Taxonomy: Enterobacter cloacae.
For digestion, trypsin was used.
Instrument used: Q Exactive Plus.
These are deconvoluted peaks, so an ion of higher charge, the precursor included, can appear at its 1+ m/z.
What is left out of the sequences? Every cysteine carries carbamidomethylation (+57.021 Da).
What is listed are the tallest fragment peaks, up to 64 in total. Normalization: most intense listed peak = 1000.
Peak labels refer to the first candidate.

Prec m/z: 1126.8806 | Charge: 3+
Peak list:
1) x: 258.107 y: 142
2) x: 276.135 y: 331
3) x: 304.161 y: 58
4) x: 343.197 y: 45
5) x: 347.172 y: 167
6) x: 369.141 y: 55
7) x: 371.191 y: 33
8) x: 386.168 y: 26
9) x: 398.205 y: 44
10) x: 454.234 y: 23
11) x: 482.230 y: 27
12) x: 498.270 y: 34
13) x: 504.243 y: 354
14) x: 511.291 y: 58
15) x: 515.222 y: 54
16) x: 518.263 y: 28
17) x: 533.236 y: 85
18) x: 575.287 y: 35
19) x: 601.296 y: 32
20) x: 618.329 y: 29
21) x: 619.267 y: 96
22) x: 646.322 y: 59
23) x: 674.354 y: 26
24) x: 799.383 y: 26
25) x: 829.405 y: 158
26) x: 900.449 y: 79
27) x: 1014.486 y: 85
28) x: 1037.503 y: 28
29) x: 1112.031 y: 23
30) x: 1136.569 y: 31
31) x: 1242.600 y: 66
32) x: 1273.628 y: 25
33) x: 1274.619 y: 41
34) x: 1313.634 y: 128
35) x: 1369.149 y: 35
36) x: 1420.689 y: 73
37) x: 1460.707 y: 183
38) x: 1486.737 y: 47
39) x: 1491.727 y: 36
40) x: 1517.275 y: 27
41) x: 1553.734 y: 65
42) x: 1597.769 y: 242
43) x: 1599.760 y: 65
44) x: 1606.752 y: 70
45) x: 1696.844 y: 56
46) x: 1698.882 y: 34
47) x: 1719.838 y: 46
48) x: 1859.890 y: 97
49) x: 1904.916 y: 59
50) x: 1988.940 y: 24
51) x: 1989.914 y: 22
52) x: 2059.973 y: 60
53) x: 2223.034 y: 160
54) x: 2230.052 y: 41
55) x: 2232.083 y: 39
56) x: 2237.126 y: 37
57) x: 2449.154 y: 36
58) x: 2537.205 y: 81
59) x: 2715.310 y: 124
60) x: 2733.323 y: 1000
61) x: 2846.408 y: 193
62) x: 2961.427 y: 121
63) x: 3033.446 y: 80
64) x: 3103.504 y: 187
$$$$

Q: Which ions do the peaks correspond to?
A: 304.16: y_2 +ER, 504.24: y_4 +AE, 619.27: y_5 +N[Deamidated], 829.41: y_7 +PL, 900.45: y_8 +A, 1014.49: y_9 +N, 1242.60: y_11 +DL, 1313.63: y_12 +A, 1460.71: y_13 +F, 1597.77: y_14 +H, 799.38: y_14(2+), 1696.84: y_15 +V, 1859.89: y_16 +Y, 1988.94: y_17 +E, 2059.97: y_18 +A, 2223.03: y_19 +Y, 1112.03: y_19(2+), 2537.21: y_22 +SNI, 2733.32: y_24 +PV, 2846.41: y_25 +L, 2961.43: y_26 +D, 3103.50: y_28 +AA, 276.14: b_2 +FQ, 347.17: b_3 +A, 533.24: b_5 +AD, 646.32: b_6 +L, 2715.31: y_24-H2O, 515.22: b_5-H2O, 618.33: a_6, 258.11: internal AAD, 371.19: internal AADL, 386.17: internal QAAD, 398.21: internal PVSN, 511.29: internal PVSNI, 674.35: internal PVSNIY

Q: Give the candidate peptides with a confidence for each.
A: FQAADLPVSNIYAEYVHFADLNAPLN[Deamidated]AEER
Match probability: 99%

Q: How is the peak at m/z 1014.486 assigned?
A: At m/z 1014.486 the ion is y_9, which denotes the last 9 residues (NAPLNAEER), charge 1+.

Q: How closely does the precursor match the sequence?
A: Taking 1126.8808 as the calculated m/z, the error equals -0.1 ppm.